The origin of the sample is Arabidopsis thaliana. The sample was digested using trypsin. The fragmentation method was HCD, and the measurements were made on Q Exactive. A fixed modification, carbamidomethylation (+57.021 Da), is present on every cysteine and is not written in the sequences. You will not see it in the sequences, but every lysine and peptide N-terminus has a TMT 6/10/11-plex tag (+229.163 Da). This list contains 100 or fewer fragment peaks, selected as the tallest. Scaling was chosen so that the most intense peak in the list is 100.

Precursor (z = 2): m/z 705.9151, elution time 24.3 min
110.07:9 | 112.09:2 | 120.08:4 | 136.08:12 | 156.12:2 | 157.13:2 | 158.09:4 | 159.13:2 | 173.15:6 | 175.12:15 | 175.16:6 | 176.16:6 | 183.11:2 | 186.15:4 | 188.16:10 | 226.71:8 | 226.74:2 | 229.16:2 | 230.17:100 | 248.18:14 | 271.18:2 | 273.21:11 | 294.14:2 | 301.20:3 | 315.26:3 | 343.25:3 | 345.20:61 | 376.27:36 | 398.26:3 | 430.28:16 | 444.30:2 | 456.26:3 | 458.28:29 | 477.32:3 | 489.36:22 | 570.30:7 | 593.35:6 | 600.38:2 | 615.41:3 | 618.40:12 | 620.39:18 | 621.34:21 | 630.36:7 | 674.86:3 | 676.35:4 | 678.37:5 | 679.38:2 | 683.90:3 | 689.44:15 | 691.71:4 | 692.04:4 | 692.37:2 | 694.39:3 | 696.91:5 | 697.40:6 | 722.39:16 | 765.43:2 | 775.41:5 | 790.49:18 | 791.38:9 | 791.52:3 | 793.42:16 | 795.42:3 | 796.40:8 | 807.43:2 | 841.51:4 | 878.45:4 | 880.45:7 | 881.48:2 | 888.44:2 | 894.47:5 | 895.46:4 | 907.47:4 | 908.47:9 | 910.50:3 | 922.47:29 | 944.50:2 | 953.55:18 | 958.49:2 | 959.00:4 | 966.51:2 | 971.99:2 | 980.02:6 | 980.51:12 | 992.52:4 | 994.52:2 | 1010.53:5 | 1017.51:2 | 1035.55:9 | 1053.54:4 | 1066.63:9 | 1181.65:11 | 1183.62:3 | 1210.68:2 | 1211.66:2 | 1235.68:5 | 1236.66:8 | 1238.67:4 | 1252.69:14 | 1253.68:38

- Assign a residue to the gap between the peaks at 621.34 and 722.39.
  The separation is 101.05, consistent with threonine (T) at residue mass 101.05.

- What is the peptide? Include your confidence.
  DIYTAELK
Probability correct: 99%

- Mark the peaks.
  136.08 immonium Y; 230.17 cleaved tag; 345.20 b1; 376.27 y1; 430.28 a2; 458.28 b2; 489.36 y2; 593.35 a3; 600.38 y3-18; 618.40 y3; 621.34 b3; 689.44 y4; 694.39 a4; 696.91 precursor-18(2+); 697.40 precursor-17(2+); 722.39 b4; 765.43 a5; 775.41 b5-18; 790.49 y5; 793.42 b5; 894.47 a6; 922.47 b6; 953.55 y6; 1035.55 b7; 1066.63 y7

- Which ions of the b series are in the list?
  b1, b2, b3, b4, b5, b6 and b7.

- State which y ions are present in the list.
  y1, y2, y3, y4, y5, y6 and y7.